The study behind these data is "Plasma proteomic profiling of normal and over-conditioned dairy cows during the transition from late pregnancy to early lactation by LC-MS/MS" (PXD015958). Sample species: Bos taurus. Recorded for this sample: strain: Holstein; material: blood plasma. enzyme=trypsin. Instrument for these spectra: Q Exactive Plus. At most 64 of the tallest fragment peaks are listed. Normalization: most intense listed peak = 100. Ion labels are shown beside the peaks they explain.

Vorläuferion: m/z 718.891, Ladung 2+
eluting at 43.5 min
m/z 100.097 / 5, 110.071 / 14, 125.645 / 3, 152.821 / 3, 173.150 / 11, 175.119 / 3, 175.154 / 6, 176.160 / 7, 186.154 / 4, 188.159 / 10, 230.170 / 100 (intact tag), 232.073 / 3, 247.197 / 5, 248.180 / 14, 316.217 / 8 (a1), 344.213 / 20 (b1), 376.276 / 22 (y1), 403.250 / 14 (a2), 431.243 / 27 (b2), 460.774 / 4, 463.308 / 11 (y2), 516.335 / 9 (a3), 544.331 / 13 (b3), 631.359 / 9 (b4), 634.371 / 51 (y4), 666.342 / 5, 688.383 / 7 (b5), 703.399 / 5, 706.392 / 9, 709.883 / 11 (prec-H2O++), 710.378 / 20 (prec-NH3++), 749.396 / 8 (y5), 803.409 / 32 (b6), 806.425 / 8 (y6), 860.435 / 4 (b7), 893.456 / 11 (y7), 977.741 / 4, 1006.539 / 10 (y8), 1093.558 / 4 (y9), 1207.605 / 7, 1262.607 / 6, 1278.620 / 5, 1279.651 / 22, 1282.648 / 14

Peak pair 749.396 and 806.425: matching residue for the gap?
The residue matching the gap of 57.029 is glycine (G), residue mass 57.021.

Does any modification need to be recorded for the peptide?
Yes, it has a TMT 6/10/11-plex tag on the N-terminus and a TMT 6/10/11-plex tag on K10.

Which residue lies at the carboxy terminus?
Lysine, symbol K.

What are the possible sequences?
(+229.16)-NSLSGDGNSK(+229.16) 99%

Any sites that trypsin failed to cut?
None present.

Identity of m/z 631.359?
m/z: 631.359 | Ion: b4 | Description: the first 4 residues (NSLS), charge 1+

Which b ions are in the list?
b1, b2, b3, b4, b5, b6 and b7.